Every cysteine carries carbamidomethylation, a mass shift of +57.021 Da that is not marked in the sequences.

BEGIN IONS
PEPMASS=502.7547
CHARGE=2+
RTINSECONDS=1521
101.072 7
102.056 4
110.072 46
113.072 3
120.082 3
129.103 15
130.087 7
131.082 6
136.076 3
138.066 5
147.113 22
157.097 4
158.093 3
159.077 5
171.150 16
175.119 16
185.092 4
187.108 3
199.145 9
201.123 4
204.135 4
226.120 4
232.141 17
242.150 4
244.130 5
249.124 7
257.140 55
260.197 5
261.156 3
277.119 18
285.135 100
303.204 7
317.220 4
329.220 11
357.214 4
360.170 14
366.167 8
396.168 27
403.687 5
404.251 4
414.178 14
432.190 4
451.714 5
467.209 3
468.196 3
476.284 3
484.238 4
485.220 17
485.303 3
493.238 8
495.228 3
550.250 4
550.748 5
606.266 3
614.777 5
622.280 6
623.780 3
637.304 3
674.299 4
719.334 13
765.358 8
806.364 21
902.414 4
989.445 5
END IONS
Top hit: VVSPESSSGR [99%]
Modified residues: none
Calculated monoisotopic mass: 1003.4934 Da
Precursor mass error: +1.4 ppm
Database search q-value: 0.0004
Source protein: Replication stress response regulator SDE2 (SDE2, A0A8V0YV06)
Location: 178-187
Species: Gallus gallus
Neutral mass: 1003.495 Da
Stretches of unproven order: none
Assigned peaks:
  102.056 Imm-E
  158.093 y1-NH3
  171.150 a2
  175.119 y1
  199.145 b2
  232.141 y2
  360.170 y7(2+)
  403.687 y8(2+)
  493.238 y5
  622.280 y6
  719.334 y7
  806.364 y8

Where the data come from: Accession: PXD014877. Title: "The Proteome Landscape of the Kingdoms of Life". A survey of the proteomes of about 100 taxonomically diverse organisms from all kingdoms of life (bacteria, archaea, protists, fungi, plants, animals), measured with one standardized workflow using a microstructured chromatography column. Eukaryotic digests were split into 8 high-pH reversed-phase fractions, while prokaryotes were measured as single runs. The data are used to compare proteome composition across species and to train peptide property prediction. Experimental condition: organism: Gallus gallus; fraction: high-pH fraction 7. Digestion was done with trypsin. Recorded with HCD fragmentation (instrument: Q Exactive).